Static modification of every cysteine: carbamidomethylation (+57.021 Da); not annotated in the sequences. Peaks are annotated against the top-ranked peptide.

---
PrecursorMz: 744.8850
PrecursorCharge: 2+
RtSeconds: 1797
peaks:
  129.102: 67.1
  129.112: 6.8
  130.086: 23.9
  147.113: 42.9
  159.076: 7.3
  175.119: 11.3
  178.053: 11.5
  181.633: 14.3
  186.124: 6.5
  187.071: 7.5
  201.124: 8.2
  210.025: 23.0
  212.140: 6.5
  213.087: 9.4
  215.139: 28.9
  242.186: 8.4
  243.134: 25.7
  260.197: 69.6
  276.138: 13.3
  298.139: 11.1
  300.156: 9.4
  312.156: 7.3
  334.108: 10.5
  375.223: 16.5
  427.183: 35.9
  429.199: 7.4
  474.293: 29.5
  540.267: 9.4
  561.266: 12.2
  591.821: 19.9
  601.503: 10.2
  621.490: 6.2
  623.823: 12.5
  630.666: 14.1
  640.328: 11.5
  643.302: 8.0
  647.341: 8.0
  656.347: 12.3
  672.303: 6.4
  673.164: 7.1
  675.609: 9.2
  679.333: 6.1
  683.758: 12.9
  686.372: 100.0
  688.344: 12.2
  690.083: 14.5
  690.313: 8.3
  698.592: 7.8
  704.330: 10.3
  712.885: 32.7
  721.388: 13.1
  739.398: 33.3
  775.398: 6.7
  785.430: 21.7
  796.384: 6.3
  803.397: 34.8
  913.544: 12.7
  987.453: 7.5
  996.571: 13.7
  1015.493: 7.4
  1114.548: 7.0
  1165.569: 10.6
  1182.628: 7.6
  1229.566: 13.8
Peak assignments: 147.11 y1 +K, 260.20 y2 +I, 375.22 y3 +D, 474.29 y4 +V, 686.37 y6 +PD, 913.54 y8 +KV, 623.82 y11^2 +GEM[Oxidation], 688.34 y12^2 +E, 243.13 b2 +IE, 300.16 b3 +G, 429.20 b4 +E, 704.33 b6 +M[Oxidation]K, 803.40 b7 +V, 1114.55 b10 +PDV, 1229.57 b11 +D, 129.10 y1-H2O, 130.09 y1-NH3, 242.19 y2-H2O, 996.57 y9-CH4SO, 591.82 y11-CH4SO^2, 656.35 y12-CH4SO^2, 679.33 y12-H2O^2, 640.33 b6-CH4SO, 739.40 b7-CH4SO, 1165.57 b11-CH4SO, 215.14 a2, 775.40 a7, 712.89 parent-CH4SO^2, 159.08 int EG-CO, 187.07 int EG, 213.09 int PD, 276.14 int M[Oxidation]K, 312.16 int VPD, 334.11 int GEM[Oxidation], 427.18 int PDVD, 540.27 int PDVDI
Suggested sequence: IEGEM[Oxidation]KVPDVDIK
Confidence: near certain
Calculated mass: 1487.7541 Da
Bond coverage: 11 of 12
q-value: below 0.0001
Protein match: AHNAK nucleoprotein (Ahnak, E9Q616)
Taxon: Mus musculus

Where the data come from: Sample species: Mus musculus. Protease for the digest: trypsin. The measurements used Orbitrap Eclipse as the mass spectrometer and HCD for fragmentation.